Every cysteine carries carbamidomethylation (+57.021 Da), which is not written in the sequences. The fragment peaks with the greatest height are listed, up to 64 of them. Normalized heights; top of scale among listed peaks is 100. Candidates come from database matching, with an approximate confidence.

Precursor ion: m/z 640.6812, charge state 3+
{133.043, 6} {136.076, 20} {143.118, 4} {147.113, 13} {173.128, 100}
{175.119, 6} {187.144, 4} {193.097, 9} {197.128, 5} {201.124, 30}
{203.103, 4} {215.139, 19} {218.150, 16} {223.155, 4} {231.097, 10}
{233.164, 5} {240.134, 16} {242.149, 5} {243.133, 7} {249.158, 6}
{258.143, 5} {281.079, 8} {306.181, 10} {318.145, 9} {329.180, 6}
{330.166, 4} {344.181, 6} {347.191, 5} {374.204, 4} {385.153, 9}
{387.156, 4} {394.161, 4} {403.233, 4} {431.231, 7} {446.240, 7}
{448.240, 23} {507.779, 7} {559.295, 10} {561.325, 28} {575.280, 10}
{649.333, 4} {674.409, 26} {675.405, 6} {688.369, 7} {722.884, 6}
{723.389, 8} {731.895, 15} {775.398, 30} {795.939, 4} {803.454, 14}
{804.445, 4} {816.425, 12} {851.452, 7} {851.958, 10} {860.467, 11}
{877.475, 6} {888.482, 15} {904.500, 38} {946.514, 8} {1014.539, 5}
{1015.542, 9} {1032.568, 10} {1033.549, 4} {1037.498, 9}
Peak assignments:
147.113 → y1 +K
218.150 → y2 +A
347.191 → y3 +E
448.240 → y4 +T
561.325 → y5 +I
674.409 → y6 +I
803.454 → y7 +E
904.500 → y8 +T
1032.568 → y9 +Q
731.895 → y13²⁺
795.939 → y14²⁺ +K
860.467 → y15²⁺ +E
201.124 → b2 +SI
330.166 → b3 +E
775.398 → b7
888.482 → b8 +I
559.295 → b10²⁺ +QT
851.958 → b15²⁺
329.180 → y3-H2O
1014.539 → y9-H2O
1015.542 → y9-NH3
507.779 → y9-H2O²⁺
722.884 → y13-H2O²⁺
723.389 → y13-NH3²⁺
851.452 → y15-H2O²⁺
173.128 → a2
187.144 → IT-CO internal
197.128 → IT-H2O internal
203.103 → TE-CO internal
215.139 → IT internal
231.097 → TE internal
240.134 → EK-H2O internal
242.149 → IQ internal
243.133 → IE internal
258.143 → EK internal
318.145 → PGY internal
344.181 → TEI internal
431.231 → PGYI internal
446.240 → KPGY internal
136.076 → Imm-Y
Putative peptide: SIEKPGYIQTEIITEAK
Confidence: very high
Modified residues: none
Monoisotopic mass: 1919.0252 Da
Precursor error: -1.8 ppm
Backbone bonds with an ion: 13 of 16
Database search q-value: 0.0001
Source protein: PDZ and LIM domain protein Zasp (PSYICH_LOCUS8488, A0A9P0CZ39)
Organism: Psylliodes chrysocephalus
Precursor neutral mass: 1919.022 Da

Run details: Sample organism: Psylliodes chrysocephalus. Sample details: material: whole body, adult females (pool of 4). Digestion enzyme: trypsin. Instrument: Q Exactive (fragmentation by HCD).